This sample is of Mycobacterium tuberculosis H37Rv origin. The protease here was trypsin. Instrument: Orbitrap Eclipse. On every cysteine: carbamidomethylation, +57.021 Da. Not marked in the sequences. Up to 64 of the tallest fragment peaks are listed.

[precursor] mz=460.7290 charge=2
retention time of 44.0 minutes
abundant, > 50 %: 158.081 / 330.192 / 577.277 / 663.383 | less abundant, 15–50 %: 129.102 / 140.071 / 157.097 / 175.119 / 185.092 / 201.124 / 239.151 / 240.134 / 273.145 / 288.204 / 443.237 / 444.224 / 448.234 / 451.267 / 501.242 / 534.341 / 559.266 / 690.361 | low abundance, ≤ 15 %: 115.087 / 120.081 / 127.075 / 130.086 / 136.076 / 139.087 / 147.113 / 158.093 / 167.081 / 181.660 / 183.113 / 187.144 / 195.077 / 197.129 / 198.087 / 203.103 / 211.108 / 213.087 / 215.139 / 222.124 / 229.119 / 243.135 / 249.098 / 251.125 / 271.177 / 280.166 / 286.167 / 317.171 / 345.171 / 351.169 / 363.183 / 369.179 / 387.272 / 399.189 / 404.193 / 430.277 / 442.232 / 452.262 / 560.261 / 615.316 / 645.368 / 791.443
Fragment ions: 158.093 = y1-NH3, 175.119 = y1, 203.103 = a2, 213.087 = b2-H2O, 271.177 = y2-NH3, 288.204 = y2, 448.234 = y3, 559.266 = y4-H2O, 577.277 = y4, 690.361 = y5
Ranking:
#1 ETIECLR	secure
Share of listed intensity explained: 28%
Protein: Hypothetical oxidoreductase (Rv3093c, O05772)
Residues: 119-125
Protein's organism: Mycobacterium tuberculosis
Observed mass: 919.443 Da
Residues whose order the peaks leave open: E1-T2